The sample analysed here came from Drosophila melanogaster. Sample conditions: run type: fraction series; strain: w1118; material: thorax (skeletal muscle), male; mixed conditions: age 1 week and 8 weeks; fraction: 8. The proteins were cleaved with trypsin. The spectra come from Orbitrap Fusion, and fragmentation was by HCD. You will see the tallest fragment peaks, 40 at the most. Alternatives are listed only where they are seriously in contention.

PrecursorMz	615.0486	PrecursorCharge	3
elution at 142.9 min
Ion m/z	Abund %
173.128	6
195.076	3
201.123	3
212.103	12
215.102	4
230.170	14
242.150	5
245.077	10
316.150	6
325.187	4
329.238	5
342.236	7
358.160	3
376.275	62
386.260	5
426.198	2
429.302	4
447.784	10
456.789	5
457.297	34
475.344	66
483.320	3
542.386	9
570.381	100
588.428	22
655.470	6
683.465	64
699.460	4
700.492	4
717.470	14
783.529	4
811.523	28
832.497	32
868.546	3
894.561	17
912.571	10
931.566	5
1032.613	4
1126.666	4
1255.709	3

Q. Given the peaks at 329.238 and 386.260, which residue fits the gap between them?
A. With a residue mass of 57.021, glycine (G) matches the gap of 57.022.

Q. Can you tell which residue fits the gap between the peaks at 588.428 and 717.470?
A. A residue mass of 129.043, that of glutamate (E), matches the observed gap of 129.042.

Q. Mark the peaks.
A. y1 at 376.275, y2 at 475.344, y3 at 588.428, y4 at 717.470, y5 at 832.497, y6 at 931.566, y7 at 1032.613, b1 at 329.238, b2 at 386.260, b3 at 457.297, b4 at 570.381, b5 at 683.465, b6 at 811.523, b7 at 912.571, b9 at 1126.666, b10 at 1255.709, y4-H2O at 699.460, b7-H2O at 894.561, a3 at 429.302, a4 at 542.386, a5 at 655.470, a6 at 783.529, int TV-CO at 173.128, int TV at 201.123, int VD at 215.102, int LQ at 242.150, int DE at 245.077, int TVD at 316.150, int DEL at 358.160, tag ion at 230.170

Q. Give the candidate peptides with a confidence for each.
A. [+229.1629]-VGALLQTVDELVK[+229.1629], 0.99